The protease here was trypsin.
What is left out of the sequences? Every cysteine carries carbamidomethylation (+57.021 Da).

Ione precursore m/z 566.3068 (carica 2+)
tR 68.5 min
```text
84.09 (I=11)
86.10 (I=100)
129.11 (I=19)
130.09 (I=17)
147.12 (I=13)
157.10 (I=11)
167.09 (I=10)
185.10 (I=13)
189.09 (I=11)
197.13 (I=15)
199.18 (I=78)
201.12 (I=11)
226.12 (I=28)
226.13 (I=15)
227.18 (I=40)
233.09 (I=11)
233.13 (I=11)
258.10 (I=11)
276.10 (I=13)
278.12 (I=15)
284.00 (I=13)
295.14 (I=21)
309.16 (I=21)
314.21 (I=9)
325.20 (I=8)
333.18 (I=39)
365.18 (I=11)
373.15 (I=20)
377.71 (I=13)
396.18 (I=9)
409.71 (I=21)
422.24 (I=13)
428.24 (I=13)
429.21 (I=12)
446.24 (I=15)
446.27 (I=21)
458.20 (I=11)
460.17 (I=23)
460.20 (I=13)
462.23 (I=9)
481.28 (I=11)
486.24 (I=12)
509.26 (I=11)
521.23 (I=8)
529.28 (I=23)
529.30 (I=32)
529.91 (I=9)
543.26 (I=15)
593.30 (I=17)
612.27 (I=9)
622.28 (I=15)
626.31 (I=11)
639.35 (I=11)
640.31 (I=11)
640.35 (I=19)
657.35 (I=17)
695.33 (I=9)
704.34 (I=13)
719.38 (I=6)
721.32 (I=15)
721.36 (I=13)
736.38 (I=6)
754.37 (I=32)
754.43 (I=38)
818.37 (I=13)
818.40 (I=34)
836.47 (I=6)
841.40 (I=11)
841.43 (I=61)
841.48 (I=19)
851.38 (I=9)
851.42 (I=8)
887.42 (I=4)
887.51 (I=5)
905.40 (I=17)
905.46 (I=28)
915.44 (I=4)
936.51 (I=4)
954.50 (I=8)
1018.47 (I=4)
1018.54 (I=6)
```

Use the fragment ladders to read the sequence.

Neutral mass 1130.599 Da (precursor m/z 566.3068, 2+).

y series (read from the C-terminus; start 19.018, water plus a proton):
y ion 333.18: +314.16 = a gap that could be K + W
y ion 446.27: +113.09 = L/I
y ion 593.30: +147.03 = M(+15.99)
y ion 721.36: +128.06 = Q
y ion 818.40: +97.04 = P
Subtracting the last y ion from MH+: 313.21 = a stretch of undetermined residues

b-ion ladder, read starting at the N-terminus, from a single proton (1.007):
b2 227.18: +226.17 = a mass that would fit L/I + L/I
b3 314.21: +87.03 = S

From these steps alone: (226.17 Da)SPQM[Oxidation]L(314.16 Da). L = Leu or Ile.

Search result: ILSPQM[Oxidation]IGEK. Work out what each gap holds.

- IL: calculated 226.168, observed 226.17
- GEK: calculated 314.159, observed 314.16
Peptide mass: 1130.601 Da (calculated).

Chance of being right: 0.99
Ions assigned: y3 +GEK 333.18, y4 +I 446.27, y5 +M[Oxidation] 593.30, y6 +Q 721.36, y7 +P 818.40, y7^2 409.71, y8 +S 905.46, y9 +L 1018.54, b2 +IL 227.18, b3 +S 314.21, y1-NH3 130.09, y5-CH4SO 529.30, y6-NH3 704.34, y7-CH4SO^2 377.71, y8-H2O 887.42, a2 199.18, internal-PQM[Oxidation]I 486.24, internal-PQM[Oxidation]IG 543.26